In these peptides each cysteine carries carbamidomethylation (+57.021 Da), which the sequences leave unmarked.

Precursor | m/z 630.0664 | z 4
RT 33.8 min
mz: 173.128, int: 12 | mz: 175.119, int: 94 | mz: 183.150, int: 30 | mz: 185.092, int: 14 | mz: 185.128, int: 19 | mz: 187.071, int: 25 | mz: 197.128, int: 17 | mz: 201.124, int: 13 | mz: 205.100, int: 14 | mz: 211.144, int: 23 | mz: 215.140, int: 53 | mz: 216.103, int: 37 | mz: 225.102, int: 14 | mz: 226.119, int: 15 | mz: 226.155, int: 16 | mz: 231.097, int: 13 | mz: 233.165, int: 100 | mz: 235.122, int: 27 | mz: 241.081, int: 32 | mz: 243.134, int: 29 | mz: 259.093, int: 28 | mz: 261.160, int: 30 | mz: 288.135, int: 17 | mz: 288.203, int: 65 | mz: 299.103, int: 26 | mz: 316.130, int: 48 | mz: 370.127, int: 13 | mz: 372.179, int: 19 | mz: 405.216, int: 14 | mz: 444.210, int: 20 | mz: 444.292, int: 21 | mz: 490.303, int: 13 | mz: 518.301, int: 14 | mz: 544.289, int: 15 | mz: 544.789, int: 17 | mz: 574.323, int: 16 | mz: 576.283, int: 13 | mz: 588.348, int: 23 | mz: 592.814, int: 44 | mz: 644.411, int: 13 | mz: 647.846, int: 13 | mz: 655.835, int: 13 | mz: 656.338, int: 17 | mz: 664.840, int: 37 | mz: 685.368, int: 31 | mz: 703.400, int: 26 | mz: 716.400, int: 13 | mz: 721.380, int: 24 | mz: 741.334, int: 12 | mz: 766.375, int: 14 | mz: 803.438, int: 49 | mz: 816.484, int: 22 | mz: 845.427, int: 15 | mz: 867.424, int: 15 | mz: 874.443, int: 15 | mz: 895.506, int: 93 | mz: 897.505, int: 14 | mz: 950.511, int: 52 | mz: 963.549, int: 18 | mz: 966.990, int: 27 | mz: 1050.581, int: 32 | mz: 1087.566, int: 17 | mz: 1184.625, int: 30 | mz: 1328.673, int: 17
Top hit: FLWELEEEIGSPHFSQGLKDR
Match confidence: firm, 99%
Alternative assignments: -
Elemental formula: C115H169N29O35 | Precursor error: +1.2 ppm | Matched intensity: 37% | Source protein: Putative Peptidase M20 (NITMOv2_4593, A0A0K2GJ51) | Protein positions: 146-166 | Taxon: Nitrospira moscoviensis
Annotation:
mz: 173.128, int: 12 = unknown | mz: 175.119, int: 94 = y(1) | mz: 183.150, int: 30 = unknown | mz: 185.092, int: 14 = unknown | mz: 185.128, int: 19 = unknown | mz: 187.071, int: 25 = unknown | mz: 197.128, int: 17 = unknown | mz: 201.124, int: 13 = unknown | mz: 205.100, int: 14 = unknown | mz: 211.144, int: 23 = unknown | mz: 215.140, int: 53 = unknown | mz: 216.103, int: 37 = unknown | mz: 225.102, int: 14 = unknown | mz: 226.119, int: 15 = unknown | mz: 226.155, int: 16 = unknown | mz: 231.097, int: 13 = unknown | mz: 233.165, int: 100 = a(2) | mz: 235.122, int: 27 = unknown | mz: 241.081, int: 32 = unknown | mz: 243.134, int: 29 = unknown | mz: 259.093, int: 28 = unknown | mz: 261.160, int: 30 = b(2) | mz: 288.135, int: 17 = unknown | mz: 288.203, int: 65 = unknown | mz: 299.103, int: 26 = unknown | mz: 316.130, int: 48 = unknown | mz: 370.127, int: 13 = unknown | mz: 372.179, int: 19 = int. ELE | mz: 405.216, int: 14 = unknown | mz: 444.210, int: 20 = unknown | mz: 444.292, int: 21 = unknown | mz: 490.303, int: 13 = unknown | mz: 518.301, int: 14 = unknown | mz: 544.289, int: 15 = y(9)^2 | mz: 544.789, int: 17 = y(9)^2+i | mz: 574.323, int: 16 = unknown | mz: 576.283, int: 13 = b(4) | mz: 588.348, int: 23 = y(5) | mz: 592.814, int: 44 = y(10)^2 | mz: 644.411, int: 13 = unknown | mz: 647.846, int: 13 = unknown | mz: 655.835, int: 13 = y(12)-H2O^2 | mz: 656.338, int: 17 = y(12)-H2O^2+i | mz: 664.840, int: 37 = y(12)^2 | mz: 685.368, int: 31 = unknown | mz: 703.400, int: 26 = unknown | mz: 716.400, int: 13 = y(6) | mz: 721.380, int: 24 = y(13)^2 | mz: 741.334, int: 12 = unknown | mz: 766.375, int: 14 = unknown | mz: 803.438, int: 49 = y(7) | mz: 816.484, int: 22 = unknown | mz: 845.427, int: 15 = unknown | mz: 867.424, int: 15 = unknown | mz: 874.443, int: 15 = unknown | mz: 895.506, int: 93 = unknown | mz: 897.505, int: 14 = unknown | mz: 950.511, int: 52 = y(8) | mz: 963.549, int: 18 = unknown | mz: 966.990, int: 27 = unknown | mz: 1050.581, int: 32 = unknown | mz: 1087.566, int: 17 = y(9) | mz: 1184.625, int: 30 = y(10) | mz: 1328.673, int: 17 = y(12)

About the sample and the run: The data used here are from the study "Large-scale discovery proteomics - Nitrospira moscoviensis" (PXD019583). Organism: Nitrospira moscoviensis. Sample details: strain: M-1; genome: NZ_CP011801.1; material: cells; medium: NOB mineral salts medium with nitrite; setting: membrane bioreactor, steady state; extract: membrane protein fraction (DDM solubilised). Digested with trypsin. Source instrument: Q Exactive.